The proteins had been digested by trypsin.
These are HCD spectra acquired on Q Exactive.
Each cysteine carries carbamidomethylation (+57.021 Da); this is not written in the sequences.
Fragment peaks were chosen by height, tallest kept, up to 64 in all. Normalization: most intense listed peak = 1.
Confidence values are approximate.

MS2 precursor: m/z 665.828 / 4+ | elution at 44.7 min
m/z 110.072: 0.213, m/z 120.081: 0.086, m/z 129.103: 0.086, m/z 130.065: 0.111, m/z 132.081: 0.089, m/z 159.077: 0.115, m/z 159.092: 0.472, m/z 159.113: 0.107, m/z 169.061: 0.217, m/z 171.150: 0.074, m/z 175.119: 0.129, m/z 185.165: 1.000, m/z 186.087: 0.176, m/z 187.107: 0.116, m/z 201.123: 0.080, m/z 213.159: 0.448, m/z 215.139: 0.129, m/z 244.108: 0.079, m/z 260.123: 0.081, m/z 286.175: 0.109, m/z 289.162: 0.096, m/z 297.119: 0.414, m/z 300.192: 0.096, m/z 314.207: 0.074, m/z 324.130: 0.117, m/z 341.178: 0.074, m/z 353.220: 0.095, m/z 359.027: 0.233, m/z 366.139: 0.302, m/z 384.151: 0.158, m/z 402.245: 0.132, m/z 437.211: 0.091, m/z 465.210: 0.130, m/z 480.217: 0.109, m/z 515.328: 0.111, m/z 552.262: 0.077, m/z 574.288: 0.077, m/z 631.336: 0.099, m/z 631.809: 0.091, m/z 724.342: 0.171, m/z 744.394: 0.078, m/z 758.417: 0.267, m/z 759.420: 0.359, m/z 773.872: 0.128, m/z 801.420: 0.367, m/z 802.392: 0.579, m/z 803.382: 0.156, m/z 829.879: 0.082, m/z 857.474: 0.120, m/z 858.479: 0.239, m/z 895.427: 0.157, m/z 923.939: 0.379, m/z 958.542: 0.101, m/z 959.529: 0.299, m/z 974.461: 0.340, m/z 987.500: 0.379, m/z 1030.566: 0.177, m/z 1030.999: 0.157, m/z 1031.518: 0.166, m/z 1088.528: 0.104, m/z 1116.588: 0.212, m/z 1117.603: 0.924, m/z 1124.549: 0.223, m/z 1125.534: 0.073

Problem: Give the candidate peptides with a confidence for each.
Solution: EGQSVVLTGWGVGEHHWGGLAEQAR (confident, 99%)

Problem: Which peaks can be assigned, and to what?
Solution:
* 802.392 = y15^2+
* 159.092 = imm W
* 297.119 = b3-H2O
* 923.939 = y17^2+
* 987.500 = y9
* 801.420 = y8
* 974.461 = y18^2+
* 1124.549 = y10
* 169.061 = b2-H2O
* 110.072 = imm H
* 724.342 = y13^2+
* 384.151 = b4-H2O
* 895.427 = y16^2+
* 1030.999 = y19^2+
* 175.119 = y1
* 773.872 = y14^2+
* 324.130 = internal-GEH
* 159.077 = a2
* 286.175 = internal-SVV
* 744.394 = y7
* 574.288 = y5
* 314.207 = internal-VLT

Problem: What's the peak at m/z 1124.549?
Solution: The ion y10 gives the peak at m/z 1124.549; it corresponds to the last 10 residues (HWGGLAEQAR), charge 1+.

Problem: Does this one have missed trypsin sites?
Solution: Missed cleavages: none.